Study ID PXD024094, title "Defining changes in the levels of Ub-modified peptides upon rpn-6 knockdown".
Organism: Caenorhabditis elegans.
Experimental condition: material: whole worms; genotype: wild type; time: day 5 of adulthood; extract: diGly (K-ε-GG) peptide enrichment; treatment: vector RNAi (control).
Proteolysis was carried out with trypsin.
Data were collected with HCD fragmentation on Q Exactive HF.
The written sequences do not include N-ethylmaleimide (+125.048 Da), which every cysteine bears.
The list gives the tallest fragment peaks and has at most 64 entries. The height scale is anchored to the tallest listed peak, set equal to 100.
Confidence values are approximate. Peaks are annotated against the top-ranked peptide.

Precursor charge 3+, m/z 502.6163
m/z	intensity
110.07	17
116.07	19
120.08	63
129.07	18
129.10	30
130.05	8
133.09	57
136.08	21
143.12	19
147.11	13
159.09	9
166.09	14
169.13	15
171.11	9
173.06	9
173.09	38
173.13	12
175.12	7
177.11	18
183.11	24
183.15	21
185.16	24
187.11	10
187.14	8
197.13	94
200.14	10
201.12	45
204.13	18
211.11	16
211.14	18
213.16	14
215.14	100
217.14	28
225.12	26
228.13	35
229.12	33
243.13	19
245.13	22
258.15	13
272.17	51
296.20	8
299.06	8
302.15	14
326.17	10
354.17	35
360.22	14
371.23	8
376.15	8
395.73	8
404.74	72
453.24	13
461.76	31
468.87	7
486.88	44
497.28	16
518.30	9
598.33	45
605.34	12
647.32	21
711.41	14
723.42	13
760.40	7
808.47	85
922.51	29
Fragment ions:
110.07,imm(H)
129.10,y_1-H2O
147.11,y_1
187.11,y_2-NH3
204.13,y_2
215.14,a_2
225.12,b_2-H2O
243.13,b_2
354.17,b_3-H2O
360.22,y_4
395.73,y_8-H2O^2
404.74,y_8^2
461.76,y_9^2
497.28,y_5
518.30,y_10^2
598.33,y_6
605.34,internal PITHGV
711.41,y_7
808.47,y_8
922.51,y_9
Call: EIEVINPITHGVGK
Conf.: 99%
Formula: C67H112N18O21; Calculated monoisotopic mass: 1504.8249 Da; Precursor mass error: +1.4 ppm; Share of listed intensity explained: 39%; Bond coverage: 10 of 13; Source protein: Sorting nexin-3 (snx-3, Q9XW41); Position in protein: 30-43; Order not shown by the fragments: E1-I2, E3-V4, G11-V12